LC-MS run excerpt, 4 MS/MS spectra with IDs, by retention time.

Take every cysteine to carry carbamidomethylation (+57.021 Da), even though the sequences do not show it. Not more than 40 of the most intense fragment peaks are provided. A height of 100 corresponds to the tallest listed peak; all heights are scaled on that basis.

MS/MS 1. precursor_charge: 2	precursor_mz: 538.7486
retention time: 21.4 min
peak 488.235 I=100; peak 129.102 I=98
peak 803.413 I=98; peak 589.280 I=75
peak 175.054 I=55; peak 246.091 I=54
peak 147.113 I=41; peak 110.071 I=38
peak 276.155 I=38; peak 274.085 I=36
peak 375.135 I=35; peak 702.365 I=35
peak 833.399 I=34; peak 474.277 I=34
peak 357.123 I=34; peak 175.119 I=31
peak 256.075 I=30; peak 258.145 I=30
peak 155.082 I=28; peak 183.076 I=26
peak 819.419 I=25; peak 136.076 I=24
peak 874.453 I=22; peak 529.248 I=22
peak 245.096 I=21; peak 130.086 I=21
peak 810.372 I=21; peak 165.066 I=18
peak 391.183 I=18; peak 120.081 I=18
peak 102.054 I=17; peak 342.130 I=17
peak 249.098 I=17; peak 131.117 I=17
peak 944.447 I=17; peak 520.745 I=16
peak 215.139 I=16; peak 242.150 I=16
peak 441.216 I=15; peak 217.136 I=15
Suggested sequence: (ac)-CATITPDEK (99%)
Share of listed intensity explained: 66% | Taxon: Homo sapiens
Ions assigned: 488.235 -> y4, 129.102 -> y1-H2O, 803.413 -> y7, 589.280 -> y5, 175.054 -> a1, 246.091 -> a2, 147.113 -> y1, 276.155 -> y2, 274.085 -> b2, 375.135 -> b3, 702.365 -> y6, 357.123 -> b3-H2O, 256.075 -> b2-H2O, 258.145 -> y2-H2O, 874.453 -> y8, 130.086 -> y1-NH3, 391.183 -> y3, 102.054 -> imm E, 342.130 -> int PDE, 215.139 -> int TI

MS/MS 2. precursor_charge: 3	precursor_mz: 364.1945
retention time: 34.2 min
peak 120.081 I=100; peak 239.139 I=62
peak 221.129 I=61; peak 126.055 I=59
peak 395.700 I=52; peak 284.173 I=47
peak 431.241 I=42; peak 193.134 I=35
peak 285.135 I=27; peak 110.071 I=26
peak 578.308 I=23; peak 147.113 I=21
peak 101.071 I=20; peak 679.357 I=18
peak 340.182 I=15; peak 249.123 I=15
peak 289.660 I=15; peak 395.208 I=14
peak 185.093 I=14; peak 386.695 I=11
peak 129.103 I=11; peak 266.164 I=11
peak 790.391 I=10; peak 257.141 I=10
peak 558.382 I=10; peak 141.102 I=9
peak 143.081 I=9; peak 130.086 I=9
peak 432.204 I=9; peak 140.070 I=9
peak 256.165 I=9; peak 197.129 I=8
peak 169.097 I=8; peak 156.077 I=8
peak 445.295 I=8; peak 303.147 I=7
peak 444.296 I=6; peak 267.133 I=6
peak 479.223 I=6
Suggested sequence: (ac)-QLQTFFHK (95%)
Share of listed intensity explained: 68%
Ions assigned: 120.081 -> imm F, 221.129 -> int TF-CO, 395.700 -> y6-NH3++, 284.173 -> y2, 431.241 -> y3, 285.135 -> int FH, 110.071 -> imm H, 578.308 -> y4, 147.113 -> y1, 101.071 -> imm Q, 679.357 -> y5, 340.182 -> y5++, 249.123 -> int TF, 289.660 -> y4++, 395.208 -> y6-H2O++, 129.103 -> y1-H2O, 266.164 -> y2-H2O, 257.141 -> int FH-CO, 143.081 -> a1, 130.086 -> y1-NH3, 432.204 -> int FFH, 256.165 -> a2, 267.133 -> b2-NH3

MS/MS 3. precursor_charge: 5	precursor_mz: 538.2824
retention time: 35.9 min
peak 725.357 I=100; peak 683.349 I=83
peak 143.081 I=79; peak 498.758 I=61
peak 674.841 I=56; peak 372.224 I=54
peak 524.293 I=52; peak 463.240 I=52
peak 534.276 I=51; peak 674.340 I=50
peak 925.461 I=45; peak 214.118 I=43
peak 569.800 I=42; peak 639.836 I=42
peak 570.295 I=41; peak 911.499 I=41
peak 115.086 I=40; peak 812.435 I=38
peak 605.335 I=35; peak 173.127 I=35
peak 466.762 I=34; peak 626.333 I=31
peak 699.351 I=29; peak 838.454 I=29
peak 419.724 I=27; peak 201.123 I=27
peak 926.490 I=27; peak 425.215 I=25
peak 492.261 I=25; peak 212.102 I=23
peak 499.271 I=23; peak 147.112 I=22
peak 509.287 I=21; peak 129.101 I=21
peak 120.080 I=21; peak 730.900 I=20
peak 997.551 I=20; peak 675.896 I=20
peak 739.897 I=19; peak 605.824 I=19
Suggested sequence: NPNVQQALRQESLAAAASISEHPQK (99%)
Share of listed intensity explained: 70% | Taxon: Homo sapiens
Ions assigned: 725.357 -> y6, 683.349 -> b12++, 143.081 -> int AA, 498.758 -> y9++, 674.841 -> b12-NH3++, 372.224 -> y3, 463.240 -> y8++, 534.276 -> y10++, 674.340 -> b12-H2O++, 925.461 -> y8, 214.118 -> int NV, 569.800 -> y11++, 639.836 -> b11++, 115.086 -> int AA-CO, 173.127 -> int SL-CO, 838.454 -> y7, 419.724 -> y7++, 201.123 -> int SL, 425.215 -> b4, 492.261 -> y4-NH3, 212.102 -> b2, 147.112 -> y1, 509.287 -> y4, 129.101 -> y1-H2O, 739.897 -> b13++

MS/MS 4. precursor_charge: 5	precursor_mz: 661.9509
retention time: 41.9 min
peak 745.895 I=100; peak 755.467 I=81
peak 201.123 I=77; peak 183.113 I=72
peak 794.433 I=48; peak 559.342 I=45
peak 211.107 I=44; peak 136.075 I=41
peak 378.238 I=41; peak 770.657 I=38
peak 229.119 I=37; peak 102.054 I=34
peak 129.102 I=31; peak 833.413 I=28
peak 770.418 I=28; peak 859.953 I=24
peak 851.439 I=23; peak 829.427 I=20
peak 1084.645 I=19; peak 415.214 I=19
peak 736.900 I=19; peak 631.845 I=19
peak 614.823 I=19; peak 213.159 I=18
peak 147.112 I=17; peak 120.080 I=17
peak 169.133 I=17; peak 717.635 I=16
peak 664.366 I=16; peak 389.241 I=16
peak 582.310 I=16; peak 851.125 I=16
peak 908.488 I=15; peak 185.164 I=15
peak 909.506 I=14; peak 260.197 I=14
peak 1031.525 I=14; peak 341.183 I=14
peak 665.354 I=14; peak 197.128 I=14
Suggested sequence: (ac)-SVVLMSHLGRPDGVPMPDKYSLEPVAVELK (90%)
Share of listed intensity explained: 69% | Taxon: Homo sapiens
Ions assigned: 745.895 -> b14++, 755.467 -> y7, 201.123 -> a2, 794.433 -> b15++, 559.342 -> y5, 211.107 -> b2-H2O, 136.075 -> imm Y, 378.238 -> y7++, 229.119 -> b2, 102.054 -> a1, 129.102 -> y1-H2O, 859.953 -> b16++, 851.439 -> b16-NH3++, 1084.645 -> y10, 736.900 -> b14-H2O++, 213.159 -> int VL, 147.112 -> y1, 169.133 -> int VP-CO, 389.241 -> y3, 908.488 -> y16++, 185.164 -> int VL-CO, 260.197 -> y2, 341.183 -> int PDK, 197.128 -> int VP

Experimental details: The sample originates from Homo sapiens. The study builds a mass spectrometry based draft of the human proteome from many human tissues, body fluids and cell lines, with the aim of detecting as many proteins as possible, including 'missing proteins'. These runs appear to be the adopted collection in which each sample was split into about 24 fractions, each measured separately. Digestion of the proteins employed trypsin. Spectra were acquired by HCD fragmentation.